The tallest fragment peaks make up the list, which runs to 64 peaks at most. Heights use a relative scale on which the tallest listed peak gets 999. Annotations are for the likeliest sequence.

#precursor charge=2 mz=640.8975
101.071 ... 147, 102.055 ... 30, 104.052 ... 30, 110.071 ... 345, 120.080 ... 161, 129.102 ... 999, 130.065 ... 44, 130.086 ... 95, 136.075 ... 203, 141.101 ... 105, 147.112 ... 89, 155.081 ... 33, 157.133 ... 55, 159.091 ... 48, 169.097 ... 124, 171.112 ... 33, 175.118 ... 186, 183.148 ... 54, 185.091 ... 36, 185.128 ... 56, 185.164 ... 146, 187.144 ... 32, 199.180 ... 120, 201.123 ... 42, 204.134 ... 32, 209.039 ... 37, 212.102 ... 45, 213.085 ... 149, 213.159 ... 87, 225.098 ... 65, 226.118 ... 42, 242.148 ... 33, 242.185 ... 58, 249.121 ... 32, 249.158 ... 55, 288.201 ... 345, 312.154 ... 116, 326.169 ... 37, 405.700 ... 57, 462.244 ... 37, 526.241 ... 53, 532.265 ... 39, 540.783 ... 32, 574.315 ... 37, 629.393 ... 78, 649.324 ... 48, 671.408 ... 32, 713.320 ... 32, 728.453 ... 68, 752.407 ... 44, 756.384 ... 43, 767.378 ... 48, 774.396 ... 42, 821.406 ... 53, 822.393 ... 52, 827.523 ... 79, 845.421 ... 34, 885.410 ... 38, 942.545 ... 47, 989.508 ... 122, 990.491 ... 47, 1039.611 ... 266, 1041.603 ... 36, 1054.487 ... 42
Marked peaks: 175.118 y1, 288.201 y2, 629.393 y5, 728.453 y6, 827.523 y7, 942.545 y8, 1039.611 y9, 242.185 b2
Proposed sequence: LKPDVVLLDIR
Confidence: almost certain
Next best: none
Modified residues: none
Matched intensity: 19%
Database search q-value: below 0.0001
Protein's organism: Nitrospira moscoviensis
Precursor neutral mass: 1279.780 Da

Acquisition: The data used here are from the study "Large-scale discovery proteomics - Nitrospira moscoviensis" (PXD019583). Organism(s): Nitrospira moscoviensis. Proteins were digested with trypsin. Instrument for these spectra: Q Exactive.